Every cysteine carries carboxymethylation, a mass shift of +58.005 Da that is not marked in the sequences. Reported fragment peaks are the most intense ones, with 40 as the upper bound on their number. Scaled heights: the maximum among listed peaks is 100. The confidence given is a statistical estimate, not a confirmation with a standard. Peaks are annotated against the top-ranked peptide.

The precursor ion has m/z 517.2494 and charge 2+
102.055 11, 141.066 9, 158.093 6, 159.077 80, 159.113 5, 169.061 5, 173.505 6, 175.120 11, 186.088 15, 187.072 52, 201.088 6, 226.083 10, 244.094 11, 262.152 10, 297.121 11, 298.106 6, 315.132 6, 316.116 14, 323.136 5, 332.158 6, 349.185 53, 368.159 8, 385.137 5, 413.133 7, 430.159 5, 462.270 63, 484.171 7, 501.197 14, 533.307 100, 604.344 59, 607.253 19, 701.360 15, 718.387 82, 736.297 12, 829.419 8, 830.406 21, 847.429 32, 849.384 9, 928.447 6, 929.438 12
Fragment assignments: 175.120 is y1 | 262.152 is y2 | 349.185 is y3 | 462.270 is y4 | 533.307 is y5 | 604.344 is y6 | 718.387 is y7 | 847.429 is y8 | 187.072 is b2 | 316.116 is b3 | 430.159 is b4 | 501.197 is b5 | 158.093 is y1-NH3 | 332.158 is y3-NH3 | 701.360 is y7-NH3 | 829.419 is y8-H2O | 830.406 is y8-NH3 | 169.061 is b2-H2O | 298.106 is b3-H2O | 413.133 is b4-NH3 | 484.171 is b5-NH3 | 159.077 is a2 | 186.088 is int. NA | 201.088 is int. AE | 226.083 is int. EN-H2O | 244.094 is int. EN | 297.121 is int. AEN-H2O | 315.132 is int. AEN | 102.055 is imm(E)
Likeliest peptide: DAENAALSSR
Posterior probability: 99%
Lower-ranked matches: none
Chemical formula: C40H68N14O18
Precursor mass error: +0.6 ppm
Explained intensity: 88%
Cleavages seen: 8 of 9
Source protein: MYH6_7 (MEDL_36678, A0A8S3SV11)
Protein positions: 1124-1133
Observed mass: 1032.484 Da
Residues whose order the peaks leave open: D1-A2

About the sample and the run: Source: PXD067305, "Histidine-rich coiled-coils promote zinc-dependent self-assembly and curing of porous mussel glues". This one is from Mytilus edulis. Proteins were cut into peptides with trypsin. These spectra were measured on Orbitrap Fusion.